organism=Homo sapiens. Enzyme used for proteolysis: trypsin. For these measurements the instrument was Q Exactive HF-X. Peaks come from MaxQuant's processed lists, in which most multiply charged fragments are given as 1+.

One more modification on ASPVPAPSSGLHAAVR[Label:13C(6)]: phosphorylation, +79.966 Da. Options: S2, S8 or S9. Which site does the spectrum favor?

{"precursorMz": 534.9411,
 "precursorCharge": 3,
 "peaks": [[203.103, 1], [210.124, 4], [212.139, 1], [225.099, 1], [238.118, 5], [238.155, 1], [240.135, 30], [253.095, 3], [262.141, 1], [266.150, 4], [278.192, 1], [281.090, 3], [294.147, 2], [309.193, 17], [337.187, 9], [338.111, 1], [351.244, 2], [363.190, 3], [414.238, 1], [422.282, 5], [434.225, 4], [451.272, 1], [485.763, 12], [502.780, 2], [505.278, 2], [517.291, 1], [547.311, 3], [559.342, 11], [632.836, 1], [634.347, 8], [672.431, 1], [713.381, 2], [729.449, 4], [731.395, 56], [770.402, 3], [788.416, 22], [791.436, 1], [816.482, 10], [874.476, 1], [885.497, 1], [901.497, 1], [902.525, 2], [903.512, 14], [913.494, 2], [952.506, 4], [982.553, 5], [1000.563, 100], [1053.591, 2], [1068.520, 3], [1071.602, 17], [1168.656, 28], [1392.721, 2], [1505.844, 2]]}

Site = S2; peptide = AS[Phospho]PVPAPSSGLHAAVR[Label:13C(6)]. The evidence from y10+ at 1000.563, y11+ at 1071.602 and y12+ at 1168.656 fits S2 and not S8. Ion(s) y10+ at 1000.563, y11+ at 1071.602 and y12+ at 1168.656: match for S2, no match for S9.

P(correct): 99%
Annotation:
mz,ion
238.118,b3-H3PO4+
266.150,int. PAP
337.187,b4-H3PO4+
351.244,y3+
422.282,y4+
505.278,b6-H3PO4+
559.342,y5+
672.431,y6+
729.449,y7+
816.482,y8+
885.497,y9-H2O+
903.512,y9+
982.553,y10-H2O+
1000.563,y10+
1053.591,y11-H2O+
1071.602,y11+
1168.656,y12+